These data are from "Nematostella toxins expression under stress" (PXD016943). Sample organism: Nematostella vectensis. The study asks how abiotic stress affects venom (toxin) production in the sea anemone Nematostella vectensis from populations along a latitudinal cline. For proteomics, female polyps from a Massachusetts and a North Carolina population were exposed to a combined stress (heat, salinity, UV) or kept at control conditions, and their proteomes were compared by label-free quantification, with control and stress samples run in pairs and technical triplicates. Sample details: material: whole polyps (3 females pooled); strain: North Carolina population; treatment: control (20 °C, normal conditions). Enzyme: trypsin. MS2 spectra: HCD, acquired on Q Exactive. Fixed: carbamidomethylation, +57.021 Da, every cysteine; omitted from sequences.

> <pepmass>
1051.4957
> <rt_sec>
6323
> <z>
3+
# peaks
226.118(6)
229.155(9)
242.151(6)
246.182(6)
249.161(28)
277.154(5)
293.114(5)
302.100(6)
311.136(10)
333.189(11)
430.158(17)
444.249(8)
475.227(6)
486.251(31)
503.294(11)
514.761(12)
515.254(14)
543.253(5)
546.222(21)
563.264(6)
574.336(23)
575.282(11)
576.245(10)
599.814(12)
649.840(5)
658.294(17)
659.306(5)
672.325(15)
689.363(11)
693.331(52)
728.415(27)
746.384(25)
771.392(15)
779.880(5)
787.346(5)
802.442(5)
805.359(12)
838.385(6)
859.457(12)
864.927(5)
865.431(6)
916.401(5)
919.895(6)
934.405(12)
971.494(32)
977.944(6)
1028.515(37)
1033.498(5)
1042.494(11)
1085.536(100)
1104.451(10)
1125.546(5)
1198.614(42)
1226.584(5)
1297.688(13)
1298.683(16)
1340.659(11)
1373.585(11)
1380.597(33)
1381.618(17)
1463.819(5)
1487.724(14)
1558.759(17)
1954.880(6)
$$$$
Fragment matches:
mz,ion
226.118,internal-QP
242.151,internal-AGL
249.161,a2
277.154,b2
333.189,y3
486.251,y10++
503.294,y5
514.761,y11++
574.336,y6
575.282,internal-PSGSFV
599.814,y13++
672.325,y7-NH3
689.363,y7
746.384,y8
919.895,b16-NH3++
971.494,y10
977.944,b17++
1028.515,y11
1085.536,y12
1104.451,b9-NH3
1198.614,y13
1297.688,y14
1298.683,y14 13C
1380.597,b11
1954.880,b17
Sequences that fit:
1. YIDNDTVYHMQPSGSFVIGGPQGDAGLTGR: 0.90
Chemical formula: C137H206N38O46S; Monoisotopic mass: 3151.4669 Da; Precursor error: -0.5 ppm; Share of listed intensity explained: 55%; Bond coverage: 12 of 29; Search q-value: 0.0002; Protein's organism: Nematostella vectensis; Order taken from the database: Y1-I2, D3-Q11, P12-F16, P21-Q22, G26-L27, T28-R30